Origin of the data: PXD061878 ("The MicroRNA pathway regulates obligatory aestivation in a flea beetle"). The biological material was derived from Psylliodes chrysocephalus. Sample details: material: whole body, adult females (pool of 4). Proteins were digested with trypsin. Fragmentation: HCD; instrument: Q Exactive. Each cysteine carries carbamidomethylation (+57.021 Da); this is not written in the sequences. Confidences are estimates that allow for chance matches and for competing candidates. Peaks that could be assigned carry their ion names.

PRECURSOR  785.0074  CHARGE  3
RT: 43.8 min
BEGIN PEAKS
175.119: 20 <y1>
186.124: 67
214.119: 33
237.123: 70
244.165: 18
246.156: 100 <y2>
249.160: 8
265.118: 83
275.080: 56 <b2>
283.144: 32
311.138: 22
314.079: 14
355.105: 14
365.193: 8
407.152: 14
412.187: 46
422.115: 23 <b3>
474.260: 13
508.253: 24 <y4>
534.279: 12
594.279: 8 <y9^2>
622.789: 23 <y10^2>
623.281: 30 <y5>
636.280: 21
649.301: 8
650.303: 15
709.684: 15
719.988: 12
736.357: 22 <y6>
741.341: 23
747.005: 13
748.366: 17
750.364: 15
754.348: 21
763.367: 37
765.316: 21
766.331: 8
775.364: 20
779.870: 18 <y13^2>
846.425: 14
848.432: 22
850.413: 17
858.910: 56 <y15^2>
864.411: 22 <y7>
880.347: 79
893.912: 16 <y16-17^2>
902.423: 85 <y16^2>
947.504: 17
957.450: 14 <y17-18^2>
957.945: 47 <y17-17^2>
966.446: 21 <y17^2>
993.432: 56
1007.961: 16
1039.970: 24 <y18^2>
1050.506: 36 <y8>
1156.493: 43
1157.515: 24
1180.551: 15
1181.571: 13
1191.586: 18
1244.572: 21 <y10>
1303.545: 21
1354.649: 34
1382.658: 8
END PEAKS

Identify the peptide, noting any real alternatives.
1) NCM[+15.9949]QSGTSNIGHWQIDFDAR	secure

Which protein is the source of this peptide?
NADH dehydrogenase [ubiquinone] iron-sulfur protein 4, mitochondrial (PSYICH_LOCUS11124, A0A9P0D3W8), residues 91 to 110.

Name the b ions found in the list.
b2 and b3.

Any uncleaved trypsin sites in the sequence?
Count: 0.